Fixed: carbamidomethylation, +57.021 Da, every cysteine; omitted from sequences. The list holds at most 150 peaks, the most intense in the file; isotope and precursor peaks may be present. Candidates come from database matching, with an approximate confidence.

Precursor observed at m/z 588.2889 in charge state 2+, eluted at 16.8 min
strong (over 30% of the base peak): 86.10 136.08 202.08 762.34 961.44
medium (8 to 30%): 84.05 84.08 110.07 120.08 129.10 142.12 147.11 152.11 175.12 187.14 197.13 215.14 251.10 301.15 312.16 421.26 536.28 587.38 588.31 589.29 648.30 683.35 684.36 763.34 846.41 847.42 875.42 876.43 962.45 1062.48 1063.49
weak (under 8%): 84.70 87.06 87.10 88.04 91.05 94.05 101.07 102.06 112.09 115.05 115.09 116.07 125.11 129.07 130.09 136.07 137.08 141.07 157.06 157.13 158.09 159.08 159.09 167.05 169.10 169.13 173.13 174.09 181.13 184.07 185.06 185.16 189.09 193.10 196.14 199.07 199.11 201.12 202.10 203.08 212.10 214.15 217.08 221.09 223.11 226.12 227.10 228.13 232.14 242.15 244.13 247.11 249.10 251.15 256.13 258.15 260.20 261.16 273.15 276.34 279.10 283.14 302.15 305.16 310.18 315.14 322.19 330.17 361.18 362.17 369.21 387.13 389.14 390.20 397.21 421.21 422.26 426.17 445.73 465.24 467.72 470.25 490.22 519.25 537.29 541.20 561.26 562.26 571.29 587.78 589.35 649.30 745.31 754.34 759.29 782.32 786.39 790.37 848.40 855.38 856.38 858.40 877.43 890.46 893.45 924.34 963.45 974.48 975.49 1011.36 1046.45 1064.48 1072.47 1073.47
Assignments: 175.12 y1 +R; 232.14 y2 +G; 361.18 y3 +E; 490.22 y4 +E; 561.26 y5 +A; 648.30 y6 +S; 762.34 y7 +N; 875.42 y8 +I; 202.08 b2 +SN; 301.15 b3 +V; 158.09 y1-17; 745.31 y7-17; 858.40 y8-17; 184.07 b2-18; 185.06 b2-17; 283.14 b3-18; 397.21 b4-17; 174.09 a2; 273.15 a3; 84.05 E-18 immonium; 86.10 L/I immonium; 87.06 N immonium; 102.06 E immonium; 112.09 R-17 immonium; 87.10 L/I immonium isotope; 203.08 b2 isotope; 302.15 b3 isotope; 649.30 y6 isotope; 763.34 y7 isotope; 876.43 y8 isotope; 877.43 y8 2nd isotope
Match: SNVINSAEEGR
Certainty: high
Close rivals: n/a
PTMs: none
Monoisotopic mass: 1174.5578 Da
Explained intensity: 36%
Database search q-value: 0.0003
Precursor neutral mass: 1174.563 Da
Residues the ladder does not order: S1-N2

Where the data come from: The protein sample was treated with trypsin for digestion. Dissociation method: HCD.